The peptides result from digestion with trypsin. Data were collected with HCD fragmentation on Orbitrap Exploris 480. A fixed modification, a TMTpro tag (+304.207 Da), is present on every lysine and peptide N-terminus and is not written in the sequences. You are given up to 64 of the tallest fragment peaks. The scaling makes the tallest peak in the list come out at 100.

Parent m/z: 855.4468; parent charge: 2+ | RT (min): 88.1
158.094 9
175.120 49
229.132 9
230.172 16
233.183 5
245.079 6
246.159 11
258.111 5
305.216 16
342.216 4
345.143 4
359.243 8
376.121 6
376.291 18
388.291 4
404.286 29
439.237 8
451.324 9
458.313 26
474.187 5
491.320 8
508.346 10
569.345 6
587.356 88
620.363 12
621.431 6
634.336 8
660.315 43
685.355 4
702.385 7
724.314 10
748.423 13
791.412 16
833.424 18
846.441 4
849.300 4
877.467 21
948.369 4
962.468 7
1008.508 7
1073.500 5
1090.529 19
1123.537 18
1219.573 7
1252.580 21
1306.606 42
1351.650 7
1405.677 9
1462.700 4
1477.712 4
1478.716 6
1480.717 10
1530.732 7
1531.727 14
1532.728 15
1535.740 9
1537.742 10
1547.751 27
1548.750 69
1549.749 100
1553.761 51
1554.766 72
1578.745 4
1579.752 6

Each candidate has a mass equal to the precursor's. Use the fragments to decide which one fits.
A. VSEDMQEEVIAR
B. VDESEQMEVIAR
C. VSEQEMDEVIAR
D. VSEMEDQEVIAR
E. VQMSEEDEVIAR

Answer: C, VSEQEMDEVIAR. b and y ion matches: 15 for A, 12 for B, 20 for C, 15 for D and 13 for E.

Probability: 99%
Peak assignments:
- 158.094: y1-17
- 175.120: y1
- 229.132: y2-17
- 245.079: int. DE
- 246.159: y2
- 258.111: int. EQ
- 305.216: intact tag
- 342.216: y3-17
- 345.143: int. SEQ
- 359.243: y3
- 376.121: int. EMD
- 376.291: a1
- 404.286: b1
- 458.313: y4
- 474.187: int. SEQE
- 491.320: b2
- 569.345: y5-18
- 587.356: y5
- 620.363: b3
- 685.355: y6-17
- 702.385: y6
- 748.423: b4
- 833.424: y7
- 846.441: precursor-18^2
- 877.467: b5
- 962.468: y8
- 1008.508: b6
- 1073.500: y9-17
- 1090.529: y9
- 1123.537: b7
- 1219.573: y10
- 1252.580: b8
- 1306.606: y11
- 1351.650: b9